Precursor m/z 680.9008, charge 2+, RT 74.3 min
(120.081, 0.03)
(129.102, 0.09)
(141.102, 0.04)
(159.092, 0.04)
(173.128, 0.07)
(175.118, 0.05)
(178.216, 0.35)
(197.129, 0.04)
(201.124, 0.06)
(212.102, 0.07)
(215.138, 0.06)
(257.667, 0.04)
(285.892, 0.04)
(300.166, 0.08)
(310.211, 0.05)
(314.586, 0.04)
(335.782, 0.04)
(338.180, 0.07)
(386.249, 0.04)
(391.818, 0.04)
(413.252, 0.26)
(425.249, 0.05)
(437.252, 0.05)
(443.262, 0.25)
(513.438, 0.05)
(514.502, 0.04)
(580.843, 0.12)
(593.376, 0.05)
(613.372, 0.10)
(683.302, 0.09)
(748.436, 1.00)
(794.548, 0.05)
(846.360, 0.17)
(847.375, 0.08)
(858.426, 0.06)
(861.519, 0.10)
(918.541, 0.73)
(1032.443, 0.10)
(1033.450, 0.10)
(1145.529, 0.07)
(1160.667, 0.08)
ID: SLK[GG]GIPTLVYR
Estimated probability: 99%
Also possible: -
Modified residues: a diglycine remnant of ubiquitin on K3
Share of listed intensity explained: 63%
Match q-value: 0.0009
Protein: E3 ubiquitin-protein ligase RNF213 (RNF213, Q63HN8)
Residues: 4972-4982
Species: Homo sapiens
Neutral mass: 1359.787 Da
Order not shown by the fragments: S1-L2, P6-L8
Fragment annotation:
  748.44 y6
  918.54 y8
  413.25 int(LK[GG]G)
  443.26 b3
  580.84 y9^2
  861.52 y7
  613.37 b5
  300.17 int(K[GG]G)
  173.13 a2
  338.18 y2
  201.12 b2
  215.14 int(TL)
  425.25 b3-H2O
  175.12 y1
  437.25 y3
  197.13 int(TL-H2O)

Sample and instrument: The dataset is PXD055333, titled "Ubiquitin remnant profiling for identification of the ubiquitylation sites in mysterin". The sample derives from Homo sapiens. Conditions of this sample: strain: HEK293T; material: cells; genotype: mysterin RING finger and RZ finger mutant (H4014N/H4509A) overexpression; extract: K-ε-GG ubiquitin remnant peptide enrichment. The digesting enzyme was trypsin. Peptides were fragmented with HCD and the spectra were recorded on Orbitrap Fusion Lumos.